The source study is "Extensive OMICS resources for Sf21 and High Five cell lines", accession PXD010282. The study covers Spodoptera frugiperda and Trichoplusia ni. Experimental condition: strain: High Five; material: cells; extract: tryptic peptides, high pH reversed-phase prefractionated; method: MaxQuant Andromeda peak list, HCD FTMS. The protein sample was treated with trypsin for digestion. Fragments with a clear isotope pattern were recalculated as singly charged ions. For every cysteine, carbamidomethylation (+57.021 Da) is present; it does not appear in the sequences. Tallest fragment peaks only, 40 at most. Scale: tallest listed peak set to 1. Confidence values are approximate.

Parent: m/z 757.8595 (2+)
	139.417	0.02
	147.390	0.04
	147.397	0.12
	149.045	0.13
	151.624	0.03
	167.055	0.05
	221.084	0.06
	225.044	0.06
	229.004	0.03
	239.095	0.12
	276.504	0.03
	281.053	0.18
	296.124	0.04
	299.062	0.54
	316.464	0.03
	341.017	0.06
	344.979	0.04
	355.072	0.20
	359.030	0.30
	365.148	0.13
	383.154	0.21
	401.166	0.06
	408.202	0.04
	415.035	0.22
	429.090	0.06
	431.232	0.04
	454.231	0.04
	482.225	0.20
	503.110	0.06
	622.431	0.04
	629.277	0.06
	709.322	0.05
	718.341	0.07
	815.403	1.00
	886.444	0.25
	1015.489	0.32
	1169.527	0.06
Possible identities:
  [-17.0265]-QTTSVEAPPPREGY (0.90)
PTMs: cyclisation to pyroglutamate on the N-terminus
Molecular formula: C66H99N17O24
Theoretical neutral mass: 1513.7049 Da
Precursor error: -0.3 ppm
Share of listed intensity explained: 45%
Bonds covered: 5 of 13
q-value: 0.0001
Observed mass: 1513.704 Da
Residues whose order the peaks leave open: Q1-S4, P9-Y14
Fragment annotation:
y6	718.341
y7	815.403
y7^2	408.202
y8	886.444
y9	1015.489
b4	401.166
b6	629.277
b3-18	296.124
b4-18	383.154
b5-18	482.225